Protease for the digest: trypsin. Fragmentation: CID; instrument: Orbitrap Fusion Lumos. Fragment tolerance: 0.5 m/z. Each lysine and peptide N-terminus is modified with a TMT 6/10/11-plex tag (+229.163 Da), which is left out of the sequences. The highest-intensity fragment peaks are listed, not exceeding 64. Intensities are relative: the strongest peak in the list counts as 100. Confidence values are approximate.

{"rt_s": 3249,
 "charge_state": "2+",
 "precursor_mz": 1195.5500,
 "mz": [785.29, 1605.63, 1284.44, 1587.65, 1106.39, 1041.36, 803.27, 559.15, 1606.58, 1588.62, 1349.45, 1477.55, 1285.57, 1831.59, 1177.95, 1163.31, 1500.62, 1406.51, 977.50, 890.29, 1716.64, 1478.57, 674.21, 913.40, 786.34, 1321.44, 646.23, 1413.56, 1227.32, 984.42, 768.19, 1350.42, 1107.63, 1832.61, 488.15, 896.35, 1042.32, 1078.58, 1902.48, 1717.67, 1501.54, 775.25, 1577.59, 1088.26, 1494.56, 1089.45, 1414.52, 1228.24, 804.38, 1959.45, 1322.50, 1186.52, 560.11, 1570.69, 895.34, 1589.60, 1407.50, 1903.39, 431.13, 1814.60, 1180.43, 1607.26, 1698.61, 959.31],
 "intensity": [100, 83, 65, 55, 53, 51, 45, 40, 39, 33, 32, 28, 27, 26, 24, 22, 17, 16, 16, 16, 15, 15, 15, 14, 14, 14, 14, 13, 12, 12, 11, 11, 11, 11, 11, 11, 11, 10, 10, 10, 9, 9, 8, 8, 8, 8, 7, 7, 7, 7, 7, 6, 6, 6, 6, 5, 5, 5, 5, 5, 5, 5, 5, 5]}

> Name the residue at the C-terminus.
Arginine, symbol R.

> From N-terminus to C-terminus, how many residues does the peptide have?
The peptide has 21 residues.

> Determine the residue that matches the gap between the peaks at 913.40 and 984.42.
The step is 71.02; alanine (A) has residue mass 71.04 and matches it.

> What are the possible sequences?
SGNWESSEGWGAQPEGAGAQR - 0.99

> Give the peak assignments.
| m/z | ion |
|---|---|
| 431.13 | y4 |
| 488.15 | b3 |
| 559.15 | y6 |
| 560.11 | y6 M+1 |
| 646.23 | a4 |
| 674.21 | b4 |
| 768.19 | y8-NH3 |
| 775.25 | a5 |
| 785.29 | y8 |
| 803.27 | b5 |
| 804.38 | b5 M+1 |
| 890.29 | b6 |
| 895.34 | y9-H2O |
| 896.35 | y9-NH3 |
| 913.40 | y9 |
| 959.31 | b7-H2O |
| 977.50 | b7 |
| 984.42 | y10 |
| 1041.36 | y11 |
| 1042.32 | y11 M+1 |
| 1088.26 | b8-H2O |
| 1106.39 | b8 |
| 1163.31 | b9 |
| 1186.52 | precursor-H2O²⁺ |
| 1284.44 | y13 |
| 1285.57 | y13 M+1 |
| 1349.45 | b10 |
| 1350.42 | b10 M+1 |
| 1406.51 | b11 |
| 1407.50 | b11 M+1 |
| 1413.56 | y14 |
| 1414.52 | y14 M+1 |
| 1477.55 | b12 |
| 1478.57 | b12 M+1 |
| 1500.62 | y15 |
| 1501.54 | y15 M+1 |
| 1570.69 | y16-NH3 |
| 1577.59 | a13 |
| 1587.65 | y16 |
| 1588.62 | y16 M+1 |
| 1605.63 | b13 |
| 1606.58 | b13 M+1 |
| 1698.61 | y17-H2O |
| 1716.64 | y17 |
| 1717.67 | y17 M+1 |
| 1814.60 | b15-NH3 |
| 1831.59 | b15 |
| 1832.61 | b15 M+1 |

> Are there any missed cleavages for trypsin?
None were missed.

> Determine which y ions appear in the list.
y4, y6, y8, y9, y10, y11, y13, y14, y15, y16 and y17.

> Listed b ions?
b3, b4, b5, b6, b7, b8, b9, b10, b11, b12, b13 and b15.

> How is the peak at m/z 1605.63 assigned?
m/z 1605.63 is due to b13, that is, the first 13 residues (SGNWESSEGWGAQ), charge 1+.